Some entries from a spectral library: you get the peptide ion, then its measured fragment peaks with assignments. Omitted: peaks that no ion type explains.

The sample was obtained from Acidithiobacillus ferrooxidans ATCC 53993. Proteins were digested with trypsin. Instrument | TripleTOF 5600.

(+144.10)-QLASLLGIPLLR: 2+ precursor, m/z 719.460
Masse 145.107 Int. 29 (cleaved tag)
Masse 175.118 Int. 23 (y1)
Masse 245.175 Int. 30 (a1)
Masse 271.171 Int. 24 (y2-NH3)
Masse 273.167 Int. 73 (b1)
Masse 386.252 Int. 36 (b2)
Masse 457.286 Int. 52 (b3)
Masse 481.307 Int. 47 (y4-NH3)
Masse 498.334 Int. 47 (y4)
Masse 526.303 Int. 44 (b4-H2O)
Masse 544.318 Int. 34 (b4)
Masse 629.407 Int. 16 (a5)
Masse 639.391 Int. 28 (b5-H2O)
Masse 657.402 Int. 31 (b5)
Masse 668.446 Int. 63 (y6)
Masse 770.481 Int. 22 (b6)
Masse 781.529 Int. 52 (y7)
Masse 827.506 Int. 42 (b7)
Masse 894.602 Int. 36 (y8)
Masse 981.641 Int. 82 (y9)
Masse 1052.679 Int. 85 (y10)
Masse 1165.758 Int. 100 (y11)
Masse 1437.920 Int. 83 (precursor)
Confidence: 99%